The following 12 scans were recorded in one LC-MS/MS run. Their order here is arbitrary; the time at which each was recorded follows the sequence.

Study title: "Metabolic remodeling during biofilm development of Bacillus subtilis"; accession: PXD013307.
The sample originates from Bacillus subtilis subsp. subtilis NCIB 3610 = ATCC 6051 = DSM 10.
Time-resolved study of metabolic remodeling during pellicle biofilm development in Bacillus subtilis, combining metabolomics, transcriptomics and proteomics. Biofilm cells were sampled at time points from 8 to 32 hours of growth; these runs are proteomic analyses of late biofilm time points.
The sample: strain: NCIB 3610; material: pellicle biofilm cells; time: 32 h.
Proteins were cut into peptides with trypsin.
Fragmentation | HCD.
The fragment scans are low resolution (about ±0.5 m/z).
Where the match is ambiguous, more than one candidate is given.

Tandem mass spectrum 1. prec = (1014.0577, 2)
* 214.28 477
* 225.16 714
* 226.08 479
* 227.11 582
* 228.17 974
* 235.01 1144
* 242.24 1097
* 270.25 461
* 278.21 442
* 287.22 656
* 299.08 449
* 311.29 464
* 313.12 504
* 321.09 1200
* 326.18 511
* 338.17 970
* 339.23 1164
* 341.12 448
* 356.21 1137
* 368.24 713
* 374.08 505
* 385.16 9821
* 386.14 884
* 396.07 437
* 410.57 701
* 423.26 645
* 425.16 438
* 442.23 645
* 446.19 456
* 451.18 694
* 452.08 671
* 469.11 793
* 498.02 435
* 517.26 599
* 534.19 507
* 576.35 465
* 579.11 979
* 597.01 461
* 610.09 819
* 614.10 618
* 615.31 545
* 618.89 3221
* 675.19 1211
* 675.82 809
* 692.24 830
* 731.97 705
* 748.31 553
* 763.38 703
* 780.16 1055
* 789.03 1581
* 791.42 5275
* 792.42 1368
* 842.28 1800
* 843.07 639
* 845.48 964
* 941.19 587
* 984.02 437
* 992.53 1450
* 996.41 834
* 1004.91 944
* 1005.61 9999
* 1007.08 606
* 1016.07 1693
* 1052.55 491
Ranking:
- RIDGHLAGLSTDLINIYR (confidence 0.99)
Fragment assignments:
mz,ion
242.24,a2
270.25,b2
321.09,y2-NH3
338.17,y2
368.24,b3-NH3
385.16,b3
386.14,b3 isotope
425.16,b4-NH3
442.23,b4
451.18,y3
579.11,b5
618.89,b12 2+
675.19,b6-NH3 or b13 2+
692.24,b6
763.38,b7
789.03,b15 2+
791.42,y6
845.48,b16 2+
992.53,a10
1004.91,parent-H2O 2+
Eluted at 48.0 min

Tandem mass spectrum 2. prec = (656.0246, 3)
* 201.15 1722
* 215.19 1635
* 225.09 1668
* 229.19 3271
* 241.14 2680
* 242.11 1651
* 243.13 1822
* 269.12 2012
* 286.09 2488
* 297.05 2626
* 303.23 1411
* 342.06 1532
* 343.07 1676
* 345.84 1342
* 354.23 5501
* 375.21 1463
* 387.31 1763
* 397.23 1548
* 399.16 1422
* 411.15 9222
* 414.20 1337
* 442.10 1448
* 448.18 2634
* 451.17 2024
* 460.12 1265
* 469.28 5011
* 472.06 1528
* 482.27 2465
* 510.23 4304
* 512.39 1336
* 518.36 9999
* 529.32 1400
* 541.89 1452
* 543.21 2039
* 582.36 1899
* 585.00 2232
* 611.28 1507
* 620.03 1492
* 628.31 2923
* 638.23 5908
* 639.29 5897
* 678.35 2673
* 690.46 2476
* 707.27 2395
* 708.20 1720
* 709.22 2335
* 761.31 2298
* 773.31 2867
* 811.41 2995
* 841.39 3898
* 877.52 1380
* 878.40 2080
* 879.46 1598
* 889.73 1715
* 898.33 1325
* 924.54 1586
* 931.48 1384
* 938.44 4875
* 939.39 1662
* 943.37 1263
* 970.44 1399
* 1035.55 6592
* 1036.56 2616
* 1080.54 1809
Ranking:
- AVAPLHTIQPPYNLFER (confidence 0.99)
Fragment assignments:
mz,ion
345.84,b7 2+
451.17,y3
518.36,y8 2+
582.36,y9 2+
678.35,y5
690.46,b7
841.39,y6
931.48,b9
938.44,y7
939.39,y7 isotope
1035.55,y8
1036.56,y8 isotope
Eluted at 49.7 min

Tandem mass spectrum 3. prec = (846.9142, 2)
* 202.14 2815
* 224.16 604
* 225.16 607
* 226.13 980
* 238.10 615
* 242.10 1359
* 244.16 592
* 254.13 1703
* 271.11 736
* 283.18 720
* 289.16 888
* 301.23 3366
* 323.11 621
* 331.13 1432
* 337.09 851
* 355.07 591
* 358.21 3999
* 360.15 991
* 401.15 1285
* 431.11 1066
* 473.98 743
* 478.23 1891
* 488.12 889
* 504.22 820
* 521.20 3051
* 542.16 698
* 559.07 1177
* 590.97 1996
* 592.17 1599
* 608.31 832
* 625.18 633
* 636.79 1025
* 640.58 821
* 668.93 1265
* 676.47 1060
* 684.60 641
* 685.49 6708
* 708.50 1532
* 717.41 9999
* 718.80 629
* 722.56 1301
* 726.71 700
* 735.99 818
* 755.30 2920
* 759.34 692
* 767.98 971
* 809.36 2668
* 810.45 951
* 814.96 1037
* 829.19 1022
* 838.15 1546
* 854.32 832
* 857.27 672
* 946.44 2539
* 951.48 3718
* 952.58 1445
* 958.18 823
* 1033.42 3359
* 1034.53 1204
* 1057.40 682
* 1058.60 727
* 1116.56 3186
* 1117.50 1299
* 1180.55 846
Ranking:
- ASTPGVM[+15.9949]SHSMIFGVR (confidence 0.99)
Fragment assignments:
mz,ion
242.10,b3-H2O
331.13,y3
473.98,y8 2+
478.23,y4
590.97,y10 2+
608.31,b12 2+
668.93,y12 2+
717.41,y13 2+
767.98,y14 2+
809.36,y7
810.45,y7 isotope
946.44,y8
1033.42,y9
1034.53,y9 isotope
1180.55,y10
Eluted at 36.0 min

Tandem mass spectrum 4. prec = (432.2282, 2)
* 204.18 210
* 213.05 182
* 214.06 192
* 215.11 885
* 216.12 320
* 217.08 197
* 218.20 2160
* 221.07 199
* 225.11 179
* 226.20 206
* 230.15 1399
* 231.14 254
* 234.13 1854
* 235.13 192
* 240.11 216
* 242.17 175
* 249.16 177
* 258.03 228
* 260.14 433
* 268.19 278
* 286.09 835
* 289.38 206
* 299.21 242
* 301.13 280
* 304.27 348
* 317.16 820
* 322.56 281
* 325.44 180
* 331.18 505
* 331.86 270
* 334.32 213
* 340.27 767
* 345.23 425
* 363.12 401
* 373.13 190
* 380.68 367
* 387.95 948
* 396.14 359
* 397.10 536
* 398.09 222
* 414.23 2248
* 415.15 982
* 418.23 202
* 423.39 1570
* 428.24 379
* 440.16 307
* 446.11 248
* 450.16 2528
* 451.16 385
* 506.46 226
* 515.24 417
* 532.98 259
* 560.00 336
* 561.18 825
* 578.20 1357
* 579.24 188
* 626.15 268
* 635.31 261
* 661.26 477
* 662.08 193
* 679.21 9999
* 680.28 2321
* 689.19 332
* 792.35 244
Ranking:
- AITQSESK (confidence 0.99)
Fragment assignments:
mz,ion
234.13,y2
258.03,a3
268.19,b3-H2O
286.09,b3
363.12,y3
396.14,b4-H2O
414.23,b4
423.39,parent-H2O 2+
450.16,y4
451.16,y4 isotope
561.18,y5-NH3
578.20,y5
579.24,y5 isotope
661.26,y6-H2O
662.08,y6-H2O isotope
679.21,y6
680.28,y6 isotope
792.35,y7
Eluted at 14.4 min

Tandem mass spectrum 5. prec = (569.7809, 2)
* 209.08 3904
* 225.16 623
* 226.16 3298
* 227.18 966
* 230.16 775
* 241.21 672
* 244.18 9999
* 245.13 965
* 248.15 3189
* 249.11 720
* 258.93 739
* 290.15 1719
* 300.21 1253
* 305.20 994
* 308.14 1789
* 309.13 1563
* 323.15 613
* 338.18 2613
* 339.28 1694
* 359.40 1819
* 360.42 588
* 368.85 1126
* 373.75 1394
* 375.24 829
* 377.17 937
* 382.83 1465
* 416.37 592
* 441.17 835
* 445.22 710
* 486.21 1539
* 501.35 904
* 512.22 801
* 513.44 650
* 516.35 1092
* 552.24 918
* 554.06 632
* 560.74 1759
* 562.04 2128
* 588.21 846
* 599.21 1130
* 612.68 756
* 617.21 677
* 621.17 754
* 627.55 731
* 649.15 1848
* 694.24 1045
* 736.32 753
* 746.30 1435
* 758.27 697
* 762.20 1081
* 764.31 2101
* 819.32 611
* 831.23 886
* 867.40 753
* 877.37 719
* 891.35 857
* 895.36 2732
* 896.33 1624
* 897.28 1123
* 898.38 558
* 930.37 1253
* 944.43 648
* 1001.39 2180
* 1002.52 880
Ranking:
- HANYYIETK (confidence 0.99)
Fragment assignments:
mz,ion
209.08,b2
230.16,y2-H2O
248.15,y2
323.15,b3
377.17,y3
486.21,b4
501.35,y8 2+
560.74,parent-H2O 2+
621.17,a5
649.15,b5
762.20,b6
891.35,b7
930.37,y7
1001.39,y8
1002.52,y8 isotope
Eluted at 21.4 min

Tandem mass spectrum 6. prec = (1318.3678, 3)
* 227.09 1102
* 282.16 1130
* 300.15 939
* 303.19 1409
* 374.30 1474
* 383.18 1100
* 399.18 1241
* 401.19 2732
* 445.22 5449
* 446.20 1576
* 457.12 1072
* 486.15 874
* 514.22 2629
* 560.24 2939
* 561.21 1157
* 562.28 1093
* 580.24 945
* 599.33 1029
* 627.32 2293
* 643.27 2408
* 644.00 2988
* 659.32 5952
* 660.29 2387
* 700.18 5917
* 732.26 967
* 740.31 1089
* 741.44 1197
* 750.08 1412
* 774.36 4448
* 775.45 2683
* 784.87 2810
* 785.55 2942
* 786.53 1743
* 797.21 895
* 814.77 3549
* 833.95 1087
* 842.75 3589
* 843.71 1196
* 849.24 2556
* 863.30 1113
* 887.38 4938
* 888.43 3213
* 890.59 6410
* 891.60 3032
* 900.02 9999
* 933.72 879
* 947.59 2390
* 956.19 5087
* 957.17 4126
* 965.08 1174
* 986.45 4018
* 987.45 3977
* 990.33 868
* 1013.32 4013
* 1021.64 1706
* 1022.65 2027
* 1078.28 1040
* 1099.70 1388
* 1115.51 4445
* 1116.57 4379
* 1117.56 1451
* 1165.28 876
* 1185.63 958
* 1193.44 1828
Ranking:
- ISVTYEGLVHDVEQGSTILLDDGLIGLEVLDVDAAKR (confidence 0.99)
Fragment assignments:
mz,ion
282.16,b3-H2O
300.15,b3
303.19,y2
374.30,y3
383.18,b4-H2O
401.19,b4
445.22,y4
446.20,y4 isotope
560.24,y5
561.21,y5 isotope
643.27,y12 2+
659.32,y6
660.29,y6 isotope
732.26,b7-H2O
774.36,y7
775.45,y7 isotope
784.87,y15 2+
863.30,b8
887.38,y8
888.43,y8 isotope
900.02,y17 2+
947.59,y18-H2O 2+
956.19,y18 2+ or b18-H2O 2+
965.08,b18 2+
986.45,y9
1013.32,y19 2+
1021.64,b19 2+
1078.28,b20 2+
1115.51,y10
Eluted at 81.7 min

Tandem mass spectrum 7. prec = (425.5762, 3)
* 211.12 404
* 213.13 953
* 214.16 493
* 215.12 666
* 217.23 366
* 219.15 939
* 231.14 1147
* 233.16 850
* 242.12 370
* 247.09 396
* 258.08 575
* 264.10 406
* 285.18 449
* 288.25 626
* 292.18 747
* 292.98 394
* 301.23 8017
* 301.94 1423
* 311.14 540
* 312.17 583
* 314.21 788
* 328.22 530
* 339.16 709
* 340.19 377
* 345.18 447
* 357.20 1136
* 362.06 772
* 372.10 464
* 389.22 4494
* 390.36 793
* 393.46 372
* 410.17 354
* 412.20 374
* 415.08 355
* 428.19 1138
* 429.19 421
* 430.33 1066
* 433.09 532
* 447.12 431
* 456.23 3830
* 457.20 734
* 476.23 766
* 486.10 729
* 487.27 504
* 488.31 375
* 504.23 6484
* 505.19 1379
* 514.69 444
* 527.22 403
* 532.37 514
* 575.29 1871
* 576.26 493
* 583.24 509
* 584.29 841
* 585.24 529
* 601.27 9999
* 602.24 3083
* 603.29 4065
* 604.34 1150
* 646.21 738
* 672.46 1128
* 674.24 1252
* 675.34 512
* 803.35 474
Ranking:
- KLDVFAPDTLR (confidence 0.99)
Fragment assignments:
mz,ion
242.12,b2
288.25,y2
301.23,y5 2+
301.94,b5 2+
339.16,b3-H2O
357.20,b3
389.22,y3
390.36,y3 isotope
410.17,y7 2+
428.19,a4
456.23,b4
457.20,b4 isotope
504.23,y4
505.19,y4 isotope
584.29,y5-NH3
601.27,y5
602.24,y5 isotope
603.29,b5
604.34,b5 isotope
672.46,y6
674.24,b6
675.34,b6 isotope
Eluted at 38.8 min

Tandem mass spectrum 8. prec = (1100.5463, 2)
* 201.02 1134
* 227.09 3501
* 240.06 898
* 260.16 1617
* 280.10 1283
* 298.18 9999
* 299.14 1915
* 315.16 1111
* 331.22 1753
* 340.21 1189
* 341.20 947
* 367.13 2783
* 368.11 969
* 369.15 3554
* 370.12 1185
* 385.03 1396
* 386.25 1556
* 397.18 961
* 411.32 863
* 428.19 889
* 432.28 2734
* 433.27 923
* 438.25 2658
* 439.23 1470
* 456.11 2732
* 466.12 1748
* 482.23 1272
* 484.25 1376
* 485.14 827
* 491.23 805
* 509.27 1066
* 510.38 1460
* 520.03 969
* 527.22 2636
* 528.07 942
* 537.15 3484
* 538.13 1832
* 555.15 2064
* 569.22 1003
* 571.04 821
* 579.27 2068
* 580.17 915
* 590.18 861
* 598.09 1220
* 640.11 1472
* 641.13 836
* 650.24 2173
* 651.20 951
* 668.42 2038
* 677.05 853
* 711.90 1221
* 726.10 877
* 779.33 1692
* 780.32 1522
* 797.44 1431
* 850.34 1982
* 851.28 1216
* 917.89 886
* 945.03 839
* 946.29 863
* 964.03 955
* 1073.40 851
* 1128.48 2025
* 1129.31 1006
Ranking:
- APEASVLEFENYAEAFTALK (confidence 0.99)
Fragment assignments:
mz,ion
260.16,y2
280.10,b3-H2O
298.18,b3
331.22,y3
369.15,b4
370.12,b4 isotope
428.19,a5
432.28,y4
433.27,y4 isotope
456.11,b5
527.22,a6
537.15,b6-H2O
555.15,b6
579.27,y5
580.17,y5 isotope
650.24,y6 or b7-H2O
668.42,b7
779.33,y7 or b8-H2O
797.44,b8
850.34,y8
851.28,y8 isotope
1073.40,b10
Eluted at 64.1 min

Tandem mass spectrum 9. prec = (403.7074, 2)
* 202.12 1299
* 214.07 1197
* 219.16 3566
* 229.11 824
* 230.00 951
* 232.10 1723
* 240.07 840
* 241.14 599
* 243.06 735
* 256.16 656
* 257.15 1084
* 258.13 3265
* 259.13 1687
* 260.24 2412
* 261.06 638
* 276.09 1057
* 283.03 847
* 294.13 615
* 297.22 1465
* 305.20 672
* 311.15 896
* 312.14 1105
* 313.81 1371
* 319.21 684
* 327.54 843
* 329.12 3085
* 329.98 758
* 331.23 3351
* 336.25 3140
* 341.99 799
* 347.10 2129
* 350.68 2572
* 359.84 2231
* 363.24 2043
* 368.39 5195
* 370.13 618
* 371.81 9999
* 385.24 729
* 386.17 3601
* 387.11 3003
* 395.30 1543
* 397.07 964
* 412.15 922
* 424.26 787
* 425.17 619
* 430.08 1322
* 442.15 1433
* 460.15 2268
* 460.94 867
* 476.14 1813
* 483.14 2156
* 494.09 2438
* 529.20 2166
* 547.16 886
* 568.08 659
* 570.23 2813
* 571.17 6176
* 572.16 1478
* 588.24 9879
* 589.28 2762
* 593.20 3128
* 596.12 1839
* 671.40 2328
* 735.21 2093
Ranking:
- AM[+15.9949]QEAIK (confidence 0.98)
Fragment assignments:
mz,ion
219.16,b2
243.06,y2-NH3
260.24,y2
319.21,a3
329.12,b3-H2O
331.23,y3
347.10,b3
368.39,y6 2+
460.15,y4
476.14,b4
529.20,b5-H2O
547.16,b5
588.24,y5
589.28,y5 isotope
735.21,y6
Eluted at 15.9 min

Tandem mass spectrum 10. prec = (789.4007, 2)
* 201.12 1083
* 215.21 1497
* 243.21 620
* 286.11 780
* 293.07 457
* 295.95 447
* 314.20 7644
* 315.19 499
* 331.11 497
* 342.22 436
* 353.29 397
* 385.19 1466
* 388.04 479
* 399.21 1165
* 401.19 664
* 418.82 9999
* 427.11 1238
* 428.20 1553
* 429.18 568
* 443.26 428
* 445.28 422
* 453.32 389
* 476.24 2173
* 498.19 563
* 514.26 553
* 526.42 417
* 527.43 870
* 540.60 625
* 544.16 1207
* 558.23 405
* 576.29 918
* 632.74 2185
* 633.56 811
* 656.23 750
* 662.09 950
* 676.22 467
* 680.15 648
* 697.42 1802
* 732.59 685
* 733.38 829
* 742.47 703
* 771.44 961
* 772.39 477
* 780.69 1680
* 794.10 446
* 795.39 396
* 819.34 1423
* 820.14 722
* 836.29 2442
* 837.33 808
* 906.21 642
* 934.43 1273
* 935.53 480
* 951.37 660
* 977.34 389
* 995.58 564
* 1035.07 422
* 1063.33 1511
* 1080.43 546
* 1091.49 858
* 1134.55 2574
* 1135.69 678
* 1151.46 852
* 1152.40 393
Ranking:
- LAEIAEDYEVNRR (confidence 0.99)
Fragment assignments:
mz,ion
286.11,a3
295.95,b3-H2O
314.20,b3
331.11,y2
399.21,a4
418.82,y6 2+
427.11,b4
428.20,y3-NH3
429.18,y3-NH3 isotope
445.28,y3
476.24,y7 2+
498.19,b5
540.60,y8 2+
544.16,y4
576.29,y9 2+
632.74,y10 2+
656.23,y5-NH3
697.42,y11 2+
819.34,y6-NH3
820.14,y6-NH3 isotope
836.29,y6
837.33,y6 isotope
951.37,y7
1063.33,y8-NH3
1080.43,y8
1151.46,y9
1152.40,y9 isotope
Eluted at 29.4 min

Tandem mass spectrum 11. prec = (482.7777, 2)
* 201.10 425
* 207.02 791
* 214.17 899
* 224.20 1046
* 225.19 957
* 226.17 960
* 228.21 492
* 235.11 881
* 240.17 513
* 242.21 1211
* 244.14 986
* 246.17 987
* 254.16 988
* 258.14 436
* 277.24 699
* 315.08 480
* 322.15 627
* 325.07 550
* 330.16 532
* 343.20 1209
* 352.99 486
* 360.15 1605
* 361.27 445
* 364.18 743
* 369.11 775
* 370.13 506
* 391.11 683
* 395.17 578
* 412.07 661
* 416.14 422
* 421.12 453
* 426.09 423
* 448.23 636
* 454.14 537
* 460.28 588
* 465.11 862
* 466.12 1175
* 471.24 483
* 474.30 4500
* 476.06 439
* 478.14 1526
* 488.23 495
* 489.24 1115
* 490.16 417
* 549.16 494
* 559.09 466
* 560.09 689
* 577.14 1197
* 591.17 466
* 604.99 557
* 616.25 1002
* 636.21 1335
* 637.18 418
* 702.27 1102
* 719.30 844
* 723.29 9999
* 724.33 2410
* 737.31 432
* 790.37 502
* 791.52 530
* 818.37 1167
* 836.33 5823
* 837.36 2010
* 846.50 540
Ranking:
- KLSFENVK (confidence 0.99)
Fragment assignments:
mz,ion
214.17,a2
224.20,b2-H2O
228.21,y2-H2O
242.21,b2
246.17,y2
343.20,y3-NH3
360.15,y3
361.27,y3 isotope
448.23,a4
471.24,y4-H2O
489.24,y4
490.16,y4 isotope
636.21,y5
637.18,y5 isotope
702.27,b6-NH3
719.30,b6
723.29,y6
724.33,y6 isotope
790.37,a7
818.37,b7
836.33,y7
837.36,y7 isotope
Eluted at 25.3 min

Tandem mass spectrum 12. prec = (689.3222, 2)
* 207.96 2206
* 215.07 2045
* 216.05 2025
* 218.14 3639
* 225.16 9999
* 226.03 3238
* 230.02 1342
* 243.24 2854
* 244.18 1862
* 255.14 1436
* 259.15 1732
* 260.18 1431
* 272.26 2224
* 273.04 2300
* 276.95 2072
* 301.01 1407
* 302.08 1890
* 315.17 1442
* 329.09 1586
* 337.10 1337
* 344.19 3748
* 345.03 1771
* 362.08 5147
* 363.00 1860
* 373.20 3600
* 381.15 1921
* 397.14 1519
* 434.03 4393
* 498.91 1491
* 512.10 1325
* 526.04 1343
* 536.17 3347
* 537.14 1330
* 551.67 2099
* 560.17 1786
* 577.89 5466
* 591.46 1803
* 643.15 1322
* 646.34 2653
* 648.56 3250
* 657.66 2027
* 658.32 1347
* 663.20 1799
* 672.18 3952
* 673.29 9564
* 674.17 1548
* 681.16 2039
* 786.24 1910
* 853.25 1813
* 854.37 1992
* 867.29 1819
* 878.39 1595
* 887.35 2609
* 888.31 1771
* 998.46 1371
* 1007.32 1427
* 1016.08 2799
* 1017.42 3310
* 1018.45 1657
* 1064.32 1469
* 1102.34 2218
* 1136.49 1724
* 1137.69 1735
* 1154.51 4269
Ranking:
- SHHYLNNMYAK (confidence 0.99)
Fragment assignments:
mz,ion
218.14,y2
225.16,b2
344.19,b3-H2O
362.08,b3
381.15,y3
512.10,y4
853.25,y7
1136.49,y9-NH3
Eluted at 20.5 min